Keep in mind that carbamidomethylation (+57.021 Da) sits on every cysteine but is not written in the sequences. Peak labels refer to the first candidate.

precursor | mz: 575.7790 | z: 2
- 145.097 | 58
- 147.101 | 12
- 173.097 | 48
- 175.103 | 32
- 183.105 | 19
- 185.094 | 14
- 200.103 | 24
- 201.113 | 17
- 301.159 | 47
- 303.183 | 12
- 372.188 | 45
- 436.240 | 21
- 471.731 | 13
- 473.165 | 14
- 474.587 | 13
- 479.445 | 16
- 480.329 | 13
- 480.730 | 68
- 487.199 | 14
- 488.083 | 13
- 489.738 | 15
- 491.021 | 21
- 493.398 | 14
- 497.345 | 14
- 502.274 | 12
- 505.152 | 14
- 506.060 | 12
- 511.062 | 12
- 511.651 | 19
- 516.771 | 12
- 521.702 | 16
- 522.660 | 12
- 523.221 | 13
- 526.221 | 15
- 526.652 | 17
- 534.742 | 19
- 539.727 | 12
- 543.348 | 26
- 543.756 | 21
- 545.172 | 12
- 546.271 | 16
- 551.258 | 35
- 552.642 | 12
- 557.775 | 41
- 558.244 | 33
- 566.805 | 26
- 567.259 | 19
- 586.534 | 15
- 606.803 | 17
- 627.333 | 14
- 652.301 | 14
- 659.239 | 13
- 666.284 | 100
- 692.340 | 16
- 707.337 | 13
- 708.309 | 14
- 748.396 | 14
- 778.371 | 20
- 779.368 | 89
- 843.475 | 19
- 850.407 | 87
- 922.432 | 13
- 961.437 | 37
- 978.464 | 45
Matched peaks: 666.284 -> y5+, 779.368 -> y6+, 850.407 -> y7+, 480.730 -> y8-H2O++, 145.097 -> a2+, 372.188 -> b4+, 978.464 -> y8+, 961.437 -> y8-NH3+, 551.258 -> y4+, 489.738 -> y8++
Peptide call: TAQAIN[+0.9840]DFNR
Confidence in the match: strong
Modified residues: deamidation on N6 | Formula: C48H75N15O18 | Precursor error: +1.7 ppm | Explained intensity: 37% | Taxon: Toxoplasma gondii | Measured neutral mass: 1149.543 Da | Residues the ladder does not order: T1-A2, D7-R10

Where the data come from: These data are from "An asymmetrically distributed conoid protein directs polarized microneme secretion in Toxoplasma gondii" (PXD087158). The sample was obtained from Toxoplasma gondii ME49. Experimental condition: extract: streptavidin enrichment of biotinylated proteins, in-gel tryptic digest. Protease: trypsin.